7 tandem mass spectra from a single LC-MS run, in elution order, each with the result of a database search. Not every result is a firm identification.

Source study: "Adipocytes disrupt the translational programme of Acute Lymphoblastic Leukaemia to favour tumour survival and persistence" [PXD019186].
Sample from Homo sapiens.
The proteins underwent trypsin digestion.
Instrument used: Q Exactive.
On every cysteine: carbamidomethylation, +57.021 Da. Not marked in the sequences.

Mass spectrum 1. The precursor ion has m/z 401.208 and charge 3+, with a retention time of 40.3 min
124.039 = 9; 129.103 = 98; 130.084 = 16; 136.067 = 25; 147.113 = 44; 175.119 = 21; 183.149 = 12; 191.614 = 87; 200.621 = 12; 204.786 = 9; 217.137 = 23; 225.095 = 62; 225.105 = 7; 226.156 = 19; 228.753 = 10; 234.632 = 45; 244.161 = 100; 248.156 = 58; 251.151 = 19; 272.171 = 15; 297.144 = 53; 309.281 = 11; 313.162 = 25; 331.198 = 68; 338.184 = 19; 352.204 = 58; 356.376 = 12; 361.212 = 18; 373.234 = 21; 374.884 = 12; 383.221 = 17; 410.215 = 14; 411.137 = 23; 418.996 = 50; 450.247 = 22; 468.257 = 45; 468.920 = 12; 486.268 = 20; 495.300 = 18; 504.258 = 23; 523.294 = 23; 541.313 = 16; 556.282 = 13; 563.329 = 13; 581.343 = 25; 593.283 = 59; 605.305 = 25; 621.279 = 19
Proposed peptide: SRS(ph)PIIHSPK [70%]; or S(ph)RSPIIHSPK [25%]
The peaks do not settle the modification site.
From protein: Pre-mRNA cleavage complex 2 protein Pcf11 (PCF11, O94913)
Residues: 487-496
Fragment matches for the first candidate:
124.039 = 9 = unknown; 129.103 = 98 = y1-H2O; 130.084 = 16 = y1-NH3; 136.067 = 25 = unknown; 147.113 = 44 = y1; 175.119 = 21 = unknown; 183.149 = 12 = unknown; 191.614 = 87 = unknown; 200.621 = 12 = unknown; 204.786 = 9 = unknown; 217.137 = 23 = unknown; 225.095 = 62 = unknown; 225.105 = 7 = unknown; 226.156 = 19 = y2-H2O; 228.753 = 10 = unknown; 234.632 = 45 = y4^2+; 244.161 = 100 = unknown; 248.156 = 58 = unknown; 251.151 = 19 = unknown; 272.171 = 15 = unknown; 297.144 = 53 = unknown; 309.281 = 11 = unknown; 313.162 = 25 = b3-H3PO4; 331.198 = 68 = y3; 338.184 = 19 = int. IHS; 352.204 = 58 = unknown; 356.376 = 12 = unknown; 361.212 = 18 = unknown; 373.234 = 21 = unknown; 374.884 = 12 = unknown; 383.221 = 17 = unknown; 410.215 = 14 = b4-H3PO4; 411.137 = 23 = b3; 418.996 = 50 = unknown; 450.247 = 22 = y4-H2O; 468.257 = 45 = y4; 468.920 = 12 = unknown; 486.268 = 20 = unknown; 495.300 = 18 = unknown; 504.258 = 23 = unknown; 523.294 = 23 = b5-H3PO4; 541.313 = 16 = unknown; 556.282 = 13 = unknown; 563.329 = 13 = y5-H2O; 581.343 = 25 = y5; 593.283 = 59 = a5; 605.305 = 25 = unknown; 621.279 = 19 = b5

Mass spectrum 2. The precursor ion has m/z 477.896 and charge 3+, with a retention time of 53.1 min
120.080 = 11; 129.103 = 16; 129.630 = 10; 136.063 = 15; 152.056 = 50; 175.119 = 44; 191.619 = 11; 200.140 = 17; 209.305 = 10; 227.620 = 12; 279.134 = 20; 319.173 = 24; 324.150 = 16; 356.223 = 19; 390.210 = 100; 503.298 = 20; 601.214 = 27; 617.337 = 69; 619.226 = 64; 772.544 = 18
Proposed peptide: S(ph)AHATAPVNIAGSR [75%]; or SAHAT(ph)APVNIAGSR [15%]
The peaks do not settle the modification site.
From protein: Serine/arginine repetitive matrix protein 2 (SRRM2, Q9UQ35)
Residues: 2343-2356
Fragment matches for the first candidate:
120.080 = 11 = unknown; 129.103 = 16 = unknown; 129.630 = 10 = unknown; 136.063 = 15 = unknown; 152.056 = 50 = unknown; 175.119 = 44 = y1; 191.619 = 11 = unknown; 200.140 = 17 = unknown; 209.305 = 10 = unknown; 227.620 = 12 = unknown; 279.134 = 20 = unknown; 319.173 = 24 = y3; 324.150 = 16 = unknown; 356.223 = 19 = unknown; 390.210 = 100 = y4; 503.298 = 20 = y5; 601.214 = 27 = b6-H2O; 617.337 = 69 = y6; 619.226 = 64 = b6; 772.544 = 18 = unknown

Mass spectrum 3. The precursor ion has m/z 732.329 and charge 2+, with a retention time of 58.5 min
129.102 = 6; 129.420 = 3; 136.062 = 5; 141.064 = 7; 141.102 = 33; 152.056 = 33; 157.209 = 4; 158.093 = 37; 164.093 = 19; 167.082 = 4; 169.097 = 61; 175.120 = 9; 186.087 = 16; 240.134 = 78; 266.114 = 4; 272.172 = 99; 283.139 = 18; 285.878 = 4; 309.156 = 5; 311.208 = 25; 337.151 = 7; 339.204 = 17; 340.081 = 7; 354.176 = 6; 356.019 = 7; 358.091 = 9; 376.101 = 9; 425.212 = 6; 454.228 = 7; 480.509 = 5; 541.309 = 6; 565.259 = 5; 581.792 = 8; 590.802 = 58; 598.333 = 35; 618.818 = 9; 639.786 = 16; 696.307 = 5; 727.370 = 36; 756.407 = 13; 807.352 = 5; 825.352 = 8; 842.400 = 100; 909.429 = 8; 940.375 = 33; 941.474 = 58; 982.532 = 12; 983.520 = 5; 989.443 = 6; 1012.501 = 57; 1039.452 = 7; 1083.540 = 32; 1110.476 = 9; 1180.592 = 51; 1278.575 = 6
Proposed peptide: NAPAAVDEGSIS(ph)PR [90%]; or NAPAAVDEGS(ph)ISPR [5%]
The peaks do not settle the modification site.
PTMs: phosphorylation on S12
From protein: DNA excision repair protein ERCC-5 (ERCC5, P28715)
Residues: 373-386
Fragment matches for the first candidate:
129.102 = 6 = unknown; 129.420 = 3 = unknown; 136.062 = 5 = unknown; 141.064 = 7 = unknown; 141.102 = 33 = int. AP-CO; 152.056 = 33 = unknown; 157.209 = 4 = unknown; 158.093 = 37 = a2; 164.093 = 19 = unknown; 167.082 = 4 = unknown; 169.097 = 61 = int. AP; 175.120 = 9 = y1; 186.087 = 16 = b2; 240.134 = 78 = int. APA; 266.114 = 4 = b3-NH3; 272.172 = 99 = y2; 283.139 = 18 = b3; 285.878 = 4 = unknown; 309.156 = 5 = unknown; 311.208 = 25 = unknown; 337.151 = 7 = b4-NH3; 339.204 = 17 = int. PAAV; 340.081 = 7 = unknown; 354.176 = 6 = b4; 356.019 = 7 = unknown; 358.091 = 9 = unknown; 376.101 = 9 = unknown; 425.212 = 6 = b5; 454.228 = 7 = int. PAAVD; 480.509 = 5 = unknown; 541.309 = 6 = y5-H3PO4; 565.259 = 5 = unknown; 581.792 = 8 = unknown; 590.802 = 58 = y12-H3PO4^2+; 598.333 = 35 = y6-H3PO4; 618.818 = 9 = unknown; 639.786 = 16 = y12^2+; 696.307 = 5 = y6; 727.370 = 36 = y7-H3PO4; 756.407 = 13 = unknown; 807.352 = 5 = b9-H2O; 825.352 = 8 = y7; 842.400 = 100 = y8-H3PO4; 909.429 = 8 = unknown; 940.375 = 33 = y8; 941.474 = 58 = y9-H3PO4; 982.532 = 12 = unknown; 983.520 = 5 = unknown; 989.443 = 6 = unknown; 1012.501 = 57 = y10-H3PO4; 1039.452 = 7 = y9; 1083.540 = 32 = y11-H3PO4; 1110.476 = 9 = y10; 1180.592 = 51 = y12-H3PO4; 1278.575 = 6 = y12

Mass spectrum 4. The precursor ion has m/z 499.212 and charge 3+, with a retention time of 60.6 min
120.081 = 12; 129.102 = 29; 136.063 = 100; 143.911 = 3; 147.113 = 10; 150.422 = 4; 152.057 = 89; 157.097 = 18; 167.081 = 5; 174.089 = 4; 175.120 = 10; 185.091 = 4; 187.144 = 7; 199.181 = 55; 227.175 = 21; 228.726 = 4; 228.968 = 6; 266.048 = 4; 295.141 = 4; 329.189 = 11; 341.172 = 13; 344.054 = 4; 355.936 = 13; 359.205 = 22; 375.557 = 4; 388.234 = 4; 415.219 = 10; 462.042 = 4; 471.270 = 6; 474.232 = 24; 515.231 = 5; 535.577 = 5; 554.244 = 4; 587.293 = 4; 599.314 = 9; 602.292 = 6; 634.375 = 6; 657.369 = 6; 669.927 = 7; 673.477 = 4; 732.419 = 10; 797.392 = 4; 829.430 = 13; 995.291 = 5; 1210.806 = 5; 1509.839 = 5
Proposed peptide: SPFNS(ph)PSPQDSPR [55%]; or SPFNSPS(ph)PQDSPR [35%]; or S(ph)PFNSPSPQDSPR [10%]
The peaks do not settle the modification site.
From protein: Nuclear factor 1 C-type (NFIC, P08651)
Residues: 333-345
Fragment matches for the first candidate:
120.081 = 12 = immonium F; 129.102 = 29 = unknown; 136.063 = 100 = unknown; 143.911 = 3 = unknown; 147.113 = 10 = unknown; 150.422 = 4 = unknown; 152.057 = 89 = unknown; 157.097 = 18 = a2; 167.081 = 5 = b2-H2O; 174.089 = 4 = unknown; 175.120 = 10 = y1; 185.091 = 4 = b2; 187.144 = 7 = unknown; 199.181 = 55 = unknown; 227.175 = 21 = unknown; 228.726 = 4 = unknown; 228.968 = 6 = unknown; 266.048 = 4 = unknown; 295.141 = 4 = unknown; 329.189 = 11 = unknown; 341.172 = 13 = y6-H2O^2+; 344.054 = 4 = unknown; 355.936 = 13 = unknown; 359.205 = 22 = y3; 375.557 = 4 = unknown; 388.234 = 4 = unknown; 415.219 = 10 = unknown; 462.042 = 4 = unknown; 471.270 = 6 = unknown; 474.232 = 24 = y4; 515.231 = 5 = b5-H3PO4; 535.577 = 5 = unknown; 554.244 = 4 = unknown; 587.293 = 4 = unknown; 599.314 = 9 = unknown; 602.292 = 6 = y5; 634.375 = 6 = unknown; 657.369 = 6 = unknown; 669.927 = 7 = unknown; 673.477 = 4 = unknown; 732.419 = 10 = unknown; 797.392 = 4 = unknown; 829.430 = 13 = unknown; 995.291 = 5 = unknown; 1210.806 = 5 = unknown; 1509.839 = 5 = unknown

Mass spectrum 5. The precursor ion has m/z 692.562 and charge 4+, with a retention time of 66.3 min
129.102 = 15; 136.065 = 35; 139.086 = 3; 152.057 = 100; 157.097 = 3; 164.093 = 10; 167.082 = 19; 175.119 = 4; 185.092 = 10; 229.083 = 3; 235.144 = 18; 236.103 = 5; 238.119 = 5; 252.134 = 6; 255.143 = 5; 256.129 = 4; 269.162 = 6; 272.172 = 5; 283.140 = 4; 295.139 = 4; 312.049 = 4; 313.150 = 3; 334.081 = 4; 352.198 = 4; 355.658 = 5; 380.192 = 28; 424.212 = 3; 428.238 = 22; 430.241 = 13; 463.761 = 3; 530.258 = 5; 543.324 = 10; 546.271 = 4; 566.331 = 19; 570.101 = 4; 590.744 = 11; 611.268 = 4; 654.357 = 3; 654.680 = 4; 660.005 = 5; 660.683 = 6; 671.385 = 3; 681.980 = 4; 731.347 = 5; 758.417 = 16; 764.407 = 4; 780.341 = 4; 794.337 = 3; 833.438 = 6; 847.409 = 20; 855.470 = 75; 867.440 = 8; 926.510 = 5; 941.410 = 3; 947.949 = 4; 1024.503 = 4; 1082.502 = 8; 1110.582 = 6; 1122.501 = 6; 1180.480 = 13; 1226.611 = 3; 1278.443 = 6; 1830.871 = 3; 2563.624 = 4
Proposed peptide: S(ph)PS(ph)PPTQHTGQPPGQPSAPSQLSAPR [70%]; or SPS(ph)PPTQHT(ph)GQPPGQPSAPSQLSAPR [5%]; or S(ph)PSPPTQHT(ph)GQPPGQPSAPSQLSAPR [5%]; or other [20%]
The peaks do not settle the modification site.
Fragment matches for the first candidate:
129.102 = 15 = unknown; 136.065 = 35 = unknown; 139.086 = 3 = unknown; 152.057 = 100 = unknown; 157.097 = 3 = unknown; 164.093 = 10 = unknown; 167.082 = 19 = b2-H3PO4; 175.119 = 4 = y1; 185.092 = 10 = unknown; 229.083 = 3 = unknown; 235.144 = 18 = unknown; 236.103 = 5 = unknown; 238.119 = 5 = int. PSA-H2O; 252.134 = 6 = int. PPG; 255.143 = 5 = y2-NH3; 256.129 = 4 = int. PSA; 269.162 = 6 = unknown; 272.172 = 5 = y2; 283.140 = 4 = int. GQP; 295.139 = 4 = int. QPS-H2O; 312.049 = 4 = unknown; 313.150 = 3 = int. QPS; 334.081 = 4 = b3-H3PO4; 352.198 = 4 = unknown; 355.658 = 5 = unknown; 380.192 = 28 = int. GQPP; 424.212 = 3 = unknown; 428.238 = 22 = y8^2+; 430.241 = 13 = y4; 463.761 = 3 = y9^2+; 530.258 = 5 = unknown; 543.324 = 10 = y5; 546.271 = 4 = unknown; 566.331 = 19 = unknown; 570.101 = 4 = unknown; 590.744 = 11 = b11-H3PO4^2+; 611.268 = 4 = unknown; 654.357 = 3 = y6-NH3; 654.680 = 4 = unknown; 660.005 = 5 = unknown; 660.683 = 6 = unknown; 671.385 = 3 = y6; 681.980 = 4 = unknown; 731.347 = 5 = unknown; 758.417 = 16 = y7; 764.407 = 4 = unknown; 780.341 = 4 = b15-H3PO4^2+; 794.337 = 3 = unknown; 833.438 = 6 = unknown; 847.409 = 20 = unknown; 855.470 = 75 = y8; 867.440 = 8 = unknown; 926.510 = 5 = y9; 941.410 = 3 = unknown; 947.949 = 4 = unknown; 1024.503 = 4 = unknown; 1082.502 = 8 = unknown; 1110.582 = 6 = y11; 1122.501 = 6 = unknown; 1180.480 = 13 = b11-H3PO4; 1226.611 = 3 = unknown; 1278.443 = 6 = b11; 1830.871 = 3 = unknown; 2563.624 = 4 = unknown

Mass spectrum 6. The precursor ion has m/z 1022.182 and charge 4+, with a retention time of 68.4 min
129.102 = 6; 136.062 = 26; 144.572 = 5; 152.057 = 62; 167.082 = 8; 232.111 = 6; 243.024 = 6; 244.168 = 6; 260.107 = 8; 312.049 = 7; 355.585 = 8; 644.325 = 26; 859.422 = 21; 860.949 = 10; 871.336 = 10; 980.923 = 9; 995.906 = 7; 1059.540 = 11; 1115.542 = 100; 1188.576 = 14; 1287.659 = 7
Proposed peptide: QMNENS(ph)VTHCSENNMPSSDLADEKVETVSQPSESPK [25%]; or QMNENSVTHCS(ph)ENNMPSSDLADEKVETVSQPSESPK [25%]; or QMNENSVT(ph)HCSENNMPSSDLADEKVETVSQPSESPK [10%]; or other [40%]
The peaks do not settle the modification site.
Fragment matches for the first candidate:
129.102 = 6 = y1-H2O; 136.062 = 26 = unknown; 144.572 = 5 = unknown; 152.057 = 62 = unknown; 167.082 = 8 = unknown; 232.111 = 6 = a2; 243.024 = 6 = unknown; 244.168 = 6 = y2; 260.107 = 8 = b2; 312.049 = 7 = unknown; 355.585 = 8 = unknown; 644.325 = 26 = y6; 859.422 = 21 = y8; 860.949 = 10 = unknown; 871.336 = 10 = unknown; 980.923 = 9 = unknown; 995.906 = 7 = unknown; 1059.540 = 11 = y10; 1115.542 = 100 = y21^2+; 1188.576 = 14 = y11; 1287.659 = 7 = y12

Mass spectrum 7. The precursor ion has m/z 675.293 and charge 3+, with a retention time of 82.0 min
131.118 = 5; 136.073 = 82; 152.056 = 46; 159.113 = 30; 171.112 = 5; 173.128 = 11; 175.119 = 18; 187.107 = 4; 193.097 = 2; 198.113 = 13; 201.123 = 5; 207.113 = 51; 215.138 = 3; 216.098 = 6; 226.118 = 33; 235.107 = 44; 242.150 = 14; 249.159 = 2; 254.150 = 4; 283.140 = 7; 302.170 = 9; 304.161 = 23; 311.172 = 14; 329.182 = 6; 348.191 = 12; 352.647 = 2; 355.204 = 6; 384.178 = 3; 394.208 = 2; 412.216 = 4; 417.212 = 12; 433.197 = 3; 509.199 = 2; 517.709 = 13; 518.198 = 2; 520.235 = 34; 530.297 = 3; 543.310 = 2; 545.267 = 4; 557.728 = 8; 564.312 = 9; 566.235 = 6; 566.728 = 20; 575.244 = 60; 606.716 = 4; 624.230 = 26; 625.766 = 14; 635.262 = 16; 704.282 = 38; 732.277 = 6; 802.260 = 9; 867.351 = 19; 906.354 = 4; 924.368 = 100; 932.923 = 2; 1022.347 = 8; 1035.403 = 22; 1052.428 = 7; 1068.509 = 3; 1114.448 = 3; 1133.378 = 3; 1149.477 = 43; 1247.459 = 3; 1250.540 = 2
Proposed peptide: AYLQSITPQGYS(ph)DSEER [99%]
PTMs: phosphorylation on S12
From protein: Zinc finger E-box-binding homeobox 2 (ZEB2, O60315)
Residues: 1111-1127
Fragment matches:
131.118 = 5 = unknown; 136.073 = 82 = immonium Y; 152.056 = 46 = unknown; 159.113 = 30 = unknown; 171.112 = 5 = unknown; 173.128 = 11 = int. SI-CO; 175.119 = 18 = y1; 187.107 = 4 = unknown; 193.097 = 2 = unknown; 198.113 = 13 = unknown; 201.123 = 5 = int. SI; 207.113 = 51 = a2; 215.138 = 3 = int. IT; 216.098 = 6 = int. QS; 226.118 = 33 = int. PQ; 235.107 = 44 = b2; 242.150 = 14 = int. LQ; 249.159 = 2 = unknown; 254.150 = 4 = unknown; 283.140 = 7 = int. PQG; 302.170 = 9 = int. SIT; 304.161 = 23 = y2; 311.172 = 14 = int. LQS-H2O; 329.182 = 6 = int. LQS; 348.191 = 12 = b3; 352.647 = 2 = y6-H3PO4^2+; 355.204 = 6 = unknown; 384.178 = 3 = unknown; 394.208 = 2 = unknown; 412.216 = 4 = unknown; 417.212 = 12 = unknown; 433.197 = 3 = unknown; 509.199 = 2 = unknown; 517.709 = 13 = unknown; 518.198 = 2 = unknown; 520.235 = 34 = y4; 530.297 = 3 = unknown; 543.310 = 2 = unknown; 545.267 = 4 = b5-H2O; 557.728 = 8 = unknown; 564.312 = 9 = unknown; 566.235 = 6 = unknown; 566.728 = 20 = unknown; 575.244 = 60 = y10-H3PO4^2+; 606.716 = 4 = unknown; 624.230 = 26 = y10^2+; 625.766 = 14 = y11-H3PO4^2+; 635.262 = 16 = y5; 704.282 = 38 = y6-H3PO4; 732.277 = 6 = unknown; 802.260 = 9 = y6; 867.351 = 19 = y7-H3PO4; 906.354 = 4 = unknown; 924.368 = 100 = y8-H3PO4; 932.923 = 2 = unknown; 1022.347 = 8 = y8; 1035.403 = 22 = unknown; 1052.428 = 7 = y9-H3PO4; 1068.509 = 3 = unknown; 1114.448 = 3 = unknown; 1133.378 = 3 = y9-NH3; 1149.477 = 43 = y10-H3PO4; 1247.459 = 3 = y10; 1250.540 = 2 = unknown